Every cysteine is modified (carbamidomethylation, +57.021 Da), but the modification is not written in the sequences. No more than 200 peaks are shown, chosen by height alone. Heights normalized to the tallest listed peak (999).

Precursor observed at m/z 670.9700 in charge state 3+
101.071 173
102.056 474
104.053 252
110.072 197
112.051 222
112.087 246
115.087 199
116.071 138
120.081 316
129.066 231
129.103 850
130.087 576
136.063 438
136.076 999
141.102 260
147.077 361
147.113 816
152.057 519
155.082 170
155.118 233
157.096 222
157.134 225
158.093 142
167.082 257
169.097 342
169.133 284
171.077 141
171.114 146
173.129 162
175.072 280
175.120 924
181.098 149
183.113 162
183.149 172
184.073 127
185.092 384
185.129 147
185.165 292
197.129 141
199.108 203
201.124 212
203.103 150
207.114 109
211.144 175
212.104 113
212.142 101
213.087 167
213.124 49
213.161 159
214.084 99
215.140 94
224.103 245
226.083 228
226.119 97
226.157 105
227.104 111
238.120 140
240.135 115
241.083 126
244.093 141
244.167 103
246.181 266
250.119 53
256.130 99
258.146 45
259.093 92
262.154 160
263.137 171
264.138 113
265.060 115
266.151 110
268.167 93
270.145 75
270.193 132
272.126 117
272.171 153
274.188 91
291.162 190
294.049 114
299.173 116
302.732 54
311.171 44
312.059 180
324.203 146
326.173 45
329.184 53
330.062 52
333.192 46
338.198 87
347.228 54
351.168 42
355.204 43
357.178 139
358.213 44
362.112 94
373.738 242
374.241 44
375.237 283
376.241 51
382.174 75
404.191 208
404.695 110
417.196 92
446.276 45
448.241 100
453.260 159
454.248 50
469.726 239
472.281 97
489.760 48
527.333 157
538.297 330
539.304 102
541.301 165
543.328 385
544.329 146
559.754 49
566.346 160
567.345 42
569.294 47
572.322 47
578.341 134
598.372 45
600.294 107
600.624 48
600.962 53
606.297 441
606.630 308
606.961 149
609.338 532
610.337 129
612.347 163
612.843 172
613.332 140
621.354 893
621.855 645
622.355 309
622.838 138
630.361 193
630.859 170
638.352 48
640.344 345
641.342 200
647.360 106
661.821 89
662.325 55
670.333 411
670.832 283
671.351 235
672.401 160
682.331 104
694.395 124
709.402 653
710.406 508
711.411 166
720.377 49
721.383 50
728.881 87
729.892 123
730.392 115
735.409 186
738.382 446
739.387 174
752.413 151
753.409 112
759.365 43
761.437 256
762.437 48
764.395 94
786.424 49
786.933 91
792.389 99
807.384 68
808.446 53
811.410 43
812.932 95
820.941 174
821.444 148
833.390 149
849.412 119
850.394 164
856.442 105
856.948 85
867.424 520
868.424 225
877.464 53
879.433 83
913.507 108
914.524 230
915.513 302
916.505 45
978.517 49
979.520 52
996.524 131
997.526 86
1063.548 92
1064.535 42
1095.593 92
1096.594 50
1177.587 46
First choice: SSS(ph)IIRGS(ph)PVEEAYTVR
Certainty: 0.80
Close rivals: SS(ph)SIIRGS(ph)PVEEAYTVR (prob. 0.10); S(ph)SSIIRGS(ph)PVEEAYTVR (prob. 0.05)
Protein: VOC domain-containing protein (NCU02429, Q7S3Y0); Location: 440-456; Taxon: Neurospora crassa
Peak identities, assuming the first: 175.12 (y1), 274.19 (y2), 375.24 (y3), 538.30 (y4), 609.34 (y5), 738.38 (y6), 867.42 (y7), 1063.55 (y9), 175.07 (b2), 158.09 (y1-NH3), 358.21 (y3-NH3), 720.38 (y6-H2O), 849.41 (y7-H2O), 729.89 (y13-H3PO4++), 244.09 (b3-H3PO4), 357.18 (b4-H3PO4), 147.08 (a2), 326.17 (PVE internal), 102.06 (immonium E), 112.09 (immonium R-NH3), 136.08 (immonium Y), 376.24 (y3 13C), 539.30 (y4 13C), 610.34 (y5 13C), 730.39 (y13-H3PO4++ 13C), 739.39 (y6 13C), 868.42 (y7 13C)

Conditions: Sample species: Neurospora crassa. Protease: trypsin. Recorded on Q Exactive.